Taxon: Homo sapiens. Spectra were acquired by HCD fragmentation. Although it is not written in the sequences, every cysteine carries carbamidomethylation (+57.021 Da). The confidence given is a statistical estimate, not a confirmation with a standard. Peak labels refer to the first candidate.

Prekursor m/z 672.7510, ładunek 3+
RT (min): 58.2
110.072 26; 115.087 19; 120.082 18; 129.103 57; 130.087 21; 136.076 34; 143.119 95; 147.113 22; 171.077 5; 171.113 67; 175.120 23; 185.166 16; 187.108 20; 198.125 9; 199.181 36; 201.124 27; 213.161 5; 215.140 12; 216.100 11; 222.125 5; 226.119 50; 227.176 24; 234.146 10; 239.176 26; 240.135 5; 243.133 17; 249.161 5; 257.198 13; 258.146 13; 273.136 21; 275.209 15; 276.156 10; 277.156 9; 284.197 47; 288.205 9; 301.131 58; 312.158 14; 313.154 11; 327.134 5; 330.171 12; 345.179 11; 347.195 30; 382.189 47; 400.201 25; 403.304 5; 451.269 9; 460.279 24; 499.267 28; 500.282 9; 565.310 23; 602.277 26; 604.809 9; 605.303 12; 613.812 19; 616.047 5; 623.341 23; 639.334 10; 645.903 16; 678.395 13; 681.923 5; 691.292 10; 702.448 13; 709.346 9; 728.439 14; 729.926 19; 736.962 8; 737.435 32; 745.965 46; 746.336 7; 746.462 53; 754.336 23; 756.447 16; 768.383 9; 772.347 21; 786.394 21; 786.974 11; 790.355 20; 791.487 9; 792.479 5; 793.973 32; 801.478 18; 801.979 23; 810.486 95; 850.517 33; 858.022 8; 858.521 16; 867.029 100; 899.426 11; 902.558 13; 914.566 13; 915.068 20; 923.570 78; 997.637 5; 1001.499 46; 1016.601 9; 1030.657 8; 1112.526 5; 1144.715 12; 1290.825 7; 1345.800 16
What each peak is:
y1 +K: 147.113
y2 +K: 275.209
y3 +K: 403.304
y6 +SQQ: 746.462
y7 +R: 902.558
y8 +K: 1030.657
y10(2+) +FL: 645.903
y11(2+) +I: 702.448
y12(2+) +S: 745.965
y13(2+) +E: 810.486
y14(2+) +L: 867.029
y15(2+) +I: 923.570
y15(3+): 616.047
b2 +AV: 171.113
b3 +I: 284.197
y1-H2O: 129.103
y1-NH3: 130.087
y2-H2O: 257.198
y6-H2O: 728.439
y12-H2O(2+): 736.962
y13-H2O(2+): 801.478
y13-NH3(2+): 801.979
y14-H2O(2+): 858.022
y14-NH3(2+): 858.521
y15-H2O(2+): 914.566
a2: 143.119
int. VI-CO: 185.166
int. IL-CO: 199.181
int. SI: 201.124
int. VI: 213.161
int. LE-CO: 215.140
int. SQ: 216.100
int. IL: 227.176
int. LE: 243.133
immonium F: 120.082
y15-H2O(2+)+i: 915.068
Candidate peptides:
* AVILESIFLKRSQQKKK (near certain, 99%)
PTMs: none; Intensity explained: 49%; Backbone bonds with an ion: 12 of 16; Organism: Homo sapiens; Observed mass: 2015.231 Da; Order not fixed by the main ion series: A1-V2, F8-L9, S12-Q14